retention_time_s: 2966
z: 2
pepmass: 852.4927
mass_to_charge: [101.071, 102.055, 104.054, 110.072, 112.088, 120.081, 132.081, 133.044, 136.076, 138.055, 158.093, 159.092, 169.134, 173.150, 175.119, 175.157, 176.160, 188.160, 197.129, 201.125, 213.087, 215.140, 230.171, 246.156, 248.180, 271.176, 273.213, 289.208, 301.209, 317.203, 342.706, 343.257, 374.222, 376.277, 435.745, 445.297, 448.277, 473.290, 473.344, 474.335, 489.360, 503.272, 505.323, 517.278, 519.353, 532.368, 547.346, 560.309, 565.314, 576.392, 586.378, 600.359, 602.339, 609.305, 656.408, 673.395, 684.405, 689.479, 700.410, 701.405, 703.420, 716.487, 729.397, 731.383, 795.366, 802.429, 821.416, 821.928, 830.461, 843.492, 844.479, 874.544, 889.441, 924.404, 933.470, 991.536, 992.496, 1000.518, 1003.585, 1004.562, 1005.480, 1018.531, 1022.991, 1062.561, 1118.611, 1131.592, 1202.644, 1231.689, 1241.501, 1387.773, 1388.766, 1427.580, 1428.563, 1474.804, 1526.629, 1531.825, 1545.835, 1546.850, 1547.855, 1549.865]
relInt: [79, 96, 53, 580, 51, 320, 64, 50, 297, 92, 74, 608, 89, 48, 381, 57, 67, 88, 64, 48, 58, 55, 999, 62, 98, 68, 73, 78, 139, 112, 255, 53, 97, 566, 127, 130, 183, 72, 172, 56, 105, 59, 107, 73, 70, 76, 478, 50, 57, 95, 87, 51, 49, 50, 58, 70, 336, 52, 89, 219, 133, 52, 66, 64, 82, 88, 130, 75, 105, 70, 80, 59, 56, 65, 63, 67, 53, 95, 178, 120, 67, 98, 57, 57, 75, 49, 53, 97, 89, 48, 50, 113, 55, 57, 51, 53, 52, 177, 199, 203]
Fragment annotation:
y1 175.119
y8 874.544
y9 1003.585
y10 1118.611
y11 1231.689
y13 1387.773
b1 317.203
b2 374.222
b3 473.290
b4 586.378
b5 701.405
b6 830.461
b8 1018.531
b9 1131.592
b10 1202.644
y1-NH3 158.093
y2-NH3 271.176
b8-H2O 1000.518
a1 289.208
a3 445.297
prec-H2O 2+ 843.492
E immonium 102.055
R-NH3 immonium 112.088
intact tag 230.171
y13 M+1 1388.766
Top candidate: [TMT6plex]-SGVLDESTIATILR
Confidence: 99%
Other contenders: none close
Mods: a TMT 6/10/11-plex tag on the N-terminus
Theoretical neutral mass: 1702.9668 Da
Intensity explained: 28%
Cleavages seen: 10 of 13
Taxon: Homo sapiens
Measured neutral mass: 1702.971 Da

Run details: The specimen is from Homo sapiens. Proteins were digested with trypsin. Which instrument and fragmentation? Q Exactive and HCD.